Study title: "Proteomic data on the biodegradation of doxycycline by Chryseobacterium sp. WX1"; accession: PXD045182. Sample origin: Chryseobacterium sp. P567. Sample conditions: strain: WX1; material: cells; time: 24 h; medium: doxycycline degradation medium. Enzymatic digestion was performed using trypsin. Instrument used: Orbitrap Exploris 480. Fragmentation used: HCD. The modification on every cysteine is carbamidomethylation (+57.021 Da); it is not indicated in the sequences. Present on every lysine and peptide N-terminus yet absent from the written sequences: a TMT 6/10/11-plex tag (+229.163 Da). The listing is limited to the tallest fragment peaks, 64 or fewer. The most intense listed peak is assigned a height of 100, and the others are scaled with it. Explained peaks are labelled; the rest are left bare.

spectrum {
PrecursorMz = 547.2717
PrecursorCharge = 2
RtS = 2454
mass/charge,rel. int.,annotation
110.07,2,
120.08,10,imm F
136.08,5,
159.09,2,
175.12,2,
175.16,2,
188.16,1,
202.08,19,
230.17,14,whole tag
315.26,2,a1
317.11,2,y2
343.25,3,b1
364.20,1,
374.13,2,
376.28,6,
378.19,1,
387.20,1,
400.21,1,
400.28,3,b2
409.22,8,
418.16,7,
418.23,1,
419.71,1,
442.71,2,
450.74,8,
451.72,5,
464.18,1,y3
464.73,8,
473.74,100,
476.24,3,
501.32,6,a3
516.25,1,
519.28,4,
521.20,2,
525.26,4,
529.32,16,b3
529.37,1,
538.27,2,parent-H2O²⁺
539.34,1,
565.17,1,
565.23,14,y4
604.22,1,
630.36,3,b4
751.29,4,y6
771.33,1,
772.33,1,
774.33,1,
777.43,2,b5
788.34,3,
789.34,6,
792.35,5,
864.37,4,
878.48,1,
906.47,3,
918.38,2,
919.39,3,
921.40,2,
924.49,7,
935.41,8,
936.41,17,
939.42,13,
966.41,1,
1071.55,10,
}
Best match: LGETFEF plus a sodium ion in place of a proton (+21.982 Da), site not determined
Assignment confidence: 0.90
Precursor neutral mass: 1092.529 Da